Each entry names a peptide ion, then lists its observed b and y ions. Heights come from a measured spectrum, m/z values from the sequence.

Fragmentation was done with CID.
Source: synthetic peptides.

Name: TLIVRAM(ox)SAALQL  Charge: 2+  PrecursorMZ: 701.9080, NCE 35
- 1188.677 (2) <y11>
- 1143.655 (49) <b11>
- 1075.593 (6) <y10>
- 1030.571 (47) <b10>
- 976.524 (6) <y9>
- 959.534 (28) <b9>
- 888.497 (8) <b8>
- 820.423 (6) <y8>
- 801.465 (19) <b7>
- 749.386 (3) <y7>
- 654.430 (4) <b6>
- 636.361 (100) <b12++>
- 602.351 (8) <y6>
- 594.842 (7) <y11++>
- 583.393 (10) <b5>
- 572.331 (44) <b11++>
- 515.789 (22) <b10++>
- 515.319 (2) <y5>
- 480.271 (2) <b9++>
- 444.282 (6) <y4>
- 427.292 (4) <b4>
- 373.245 (8) <y3>
- 328.223 (3) <b3>
- 260.160 (11) <y2>
- 215.139 (2) <b2>

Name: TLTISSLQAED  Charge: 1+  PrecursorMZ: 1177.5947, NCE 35
- 1044.557 (84) <b10>
- 963.463 (27) <y9>
- 915.515 (100) <b9>
- 862.415 (27) <y8>
- 844.477 (41) <b8>
- 749.331 (32) <y7>
- 716.419 (18) <b7>
- 662.299 (42) <y6>
- 603.335 (5) <b6>
- 575.267 (12) <y5>
- 462.183 (5) <y4>
- 429.271 (1) <b4>

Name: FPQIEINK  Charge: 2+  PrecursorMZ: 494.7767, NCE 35
- 842.441 (6) <b7>
- 841.478 (82) <y7>
- 744.425 (17) <y6>
- 728.398 (6) <b6>
- 616.366 (11) <y5>
- 615.314 (5) <b5>
- 503.282 (5) <y4>
- 486.271 (100) <b4>
- 421.243 (66) <y7++>
- 374.240 (7) <y3>
- 373.187 (8) <b3>
- 261.156 (5) <y2>
- 252.145 (2) <y4++>
- 245.128 (5) <b2>

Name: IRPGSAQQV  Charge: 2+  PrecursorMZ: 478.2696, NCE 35
- 838.453 (3) <b8>
- 710.394 (21) <b7>
- 686.347 (100) <y7>
- 582.336 (5) <b6>
- 511.299 (3) <b5>
- 445.241 (2) <y4>
- 424.267 (1) <b4>
- 421.728 (4) <y8++>
- 419.730 (97) <b8++>
- 374.203 (1) <y3>
- 355.701 (10) <b7++>
- 270.192 (63) <b2>
- 246.145 (6) <y2>

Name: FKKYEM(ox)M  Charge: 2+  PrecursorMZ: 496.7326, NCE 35
- 845.390 (11) <y6>
- 843.407 (4) <b6>
- 717.295 (100) <y5>
- 696.372 (20) <b5>
- 589.200 (13) <y4>
- 567.329 (9) <b4>
- 426.136 (2) <y3>
- 423.198 (29) <y6++>
- 422.207 (9) <b6++>
- 404.266 (13) <b3>
- 297.094 (18) <y2>
- 276.171 (20) <b2>

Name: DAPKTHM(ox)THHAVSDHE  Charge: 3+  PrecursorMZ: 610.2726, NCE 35
- 1035.468 (4) <b9>
- 841.379 (13) <b15++>
- 821.873 (29) <y14++>
- 794.343 (15) <y7>
- 773.347 (79) <y13++>
- 715.336 (8) <b13++>
- 709.299 (37) <y12++>
- 671.820 (17) <b12++>
- 658.775 (15) <y11++>
- 657.284 (23) <y6>
- 650.326 (6) <b6>
- 622.285 (8) <b11++>
- 590.246 (44) <y10++>
- 586.767 (17) <b10++>
- 586.247 (100) <y5>
- 518.237 (17) <b9++>
- 516.728 (6) <y9++>
- 513.267 (8) <b5>
- 487.178 (13) <y4>
- 466.204 (8) <y8++>
- 449.708 (4) <b8++>
- 400.146 (2) <y3>
- 397.675 (10) <y7++>
- 325.666 (8) <b6++>
- 285.119 (17) <y2>